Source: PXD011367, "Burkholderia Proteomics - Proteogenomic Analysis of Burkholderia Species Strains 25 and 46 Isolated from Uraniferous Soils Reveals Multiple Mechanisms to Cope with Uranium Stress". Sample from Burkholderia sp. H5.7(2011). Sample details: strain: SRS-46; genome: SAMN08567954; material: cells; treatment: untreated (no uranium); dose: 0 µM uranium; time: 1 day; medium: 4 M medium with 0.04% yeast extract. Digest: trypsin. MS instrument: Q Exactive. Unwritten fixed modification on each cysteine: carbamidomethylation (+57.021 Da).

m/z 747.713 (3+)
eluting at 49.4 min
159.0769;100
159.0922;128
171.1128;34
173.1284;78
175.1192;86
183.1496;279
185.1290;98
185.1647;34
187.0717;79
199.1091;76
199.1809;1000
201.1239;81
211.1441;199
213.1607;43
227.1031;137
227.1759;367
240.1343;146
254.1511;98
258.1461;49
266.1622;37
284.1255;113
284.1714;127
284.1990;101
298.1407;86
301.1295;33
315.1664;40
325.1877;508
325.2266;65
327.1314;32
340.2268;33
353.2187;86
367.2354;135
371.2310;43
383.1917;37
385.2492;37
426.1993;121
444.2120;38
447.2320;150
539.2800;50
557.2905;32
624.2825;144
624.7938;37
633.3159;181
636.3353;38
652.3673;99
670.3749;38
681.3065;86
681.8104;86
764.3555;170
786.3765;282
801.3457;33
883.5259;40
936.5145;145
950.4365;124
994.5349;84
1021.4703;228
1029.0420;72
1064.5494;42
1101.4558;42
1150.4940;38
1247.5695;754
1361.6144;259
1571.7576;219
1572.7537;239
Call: IIGTVGEPINPEAWMWYHK
Reliability: 0.99
PTMs: none; Chemical formula: C106H153N25O27S; Share of listed intensity explained: 84%; Bonds covered: 12 of 18; Measured neutral mass: 2240.117 Da; Order not shown by the fragments: V5-E7, P8-I9, P11-E12, H18-K19
Peak identities: [(284.1714, "y2"), (447.2320, "y3"), (633.3159, "y4"), (764.3555, "y5"), (950.4365, "y6"), (1021.4703, "y7"), (1247.5695, "y9"), (624.2825, "y9 2+"), (1361.6144, "y10"), (681.3065, "y10 2+"), (1571.7576, "y12"), (786.3765, "y12 2+"), (227.1759, "b2"), (284.1990, "b3"), (385.2492, "b4"), (670.3749, "b7"), (266.1622, "y2-H2O"), (367.2354, "b4-H2O"), (652.3673, "b7-H2O"), (199.1809, "a2"), (159.0769, "internal GT"), (171.1128, "internal IG"), (173.1284, "internal TV-CO"), (183.1496, "internal PI-CO"), (187.0717, "internal GE"), (199.1091, "internal EP-CO"), (201.1239, "internal TV"), (211.1441, "internal PI"), (227.1031, "internal EP"), (240.1343, "internal GTV-H2O"), (258.1461, "internal GTV"), (284.1255, "internal GEP"), (298.1407, "internal PEA"), (301.1295, "internal YH"), (315.1664, "internal GTVG"), (325.1877, "internal PIN"), (371.2310, "internal IGTV"), (383.1917, "internal VGEP"), (159.0922, "W immonium"), (681.8104, "y10 2+ 13C"), (1572.7537, "y12 13C")]